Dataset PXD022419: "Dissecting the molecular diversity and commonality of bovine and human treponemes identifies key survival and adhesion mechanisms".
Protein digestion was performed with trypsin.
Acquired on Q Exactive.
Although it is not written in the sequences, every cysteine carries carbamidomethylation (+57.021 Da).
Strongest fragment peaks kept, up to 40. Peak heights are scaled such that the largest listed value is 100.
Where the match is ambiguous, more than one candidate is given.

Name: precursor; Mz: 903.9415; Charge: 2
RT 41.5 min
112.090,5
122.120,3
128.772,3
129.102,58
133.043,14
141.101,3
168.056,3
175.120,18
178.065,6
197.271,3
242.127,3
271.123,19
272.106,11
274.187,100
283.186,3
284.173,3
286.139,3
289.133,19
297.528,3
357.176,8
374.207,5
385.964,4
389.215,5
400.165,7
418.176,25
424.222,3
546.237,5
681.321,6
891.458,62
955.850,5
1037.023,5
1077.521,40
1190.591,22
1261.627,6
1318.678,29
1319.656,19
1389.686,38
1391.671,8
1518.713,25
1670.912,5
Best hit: CKEAGALGEPLYEDVR
ID confidence: 0.99
Lower-ranked matches: none in contention
Modified residues: only the fixed ones; Molecular formula: C77H123N21O27S; Theoretical neutral mass: 1805.8618 Da; Residues the ladder does not order: C1-K2, G8-E9, P10-L11, Y12-E13
Labelled peaks:
m/z 133.04: a1
m/z 175.12: y1
m/z 271.12: b2-H2O
m/z 272.11: b2-NH3
m/z 274.19: y2
m/z 289.13: b2
m/z 374.21: internal PLY
m/z 389.22: y3
m/z 400.17: b3-H2O
m/z 418.18: b3
m/z 546.24: b5
m/z 681.32: y5
m/z 891.46: y7
m/z 1077.52: y9
m/z 1190.59: y10
m/z 1261.63: y11
m/z 1318.68: y12
m/z 1389.69: y13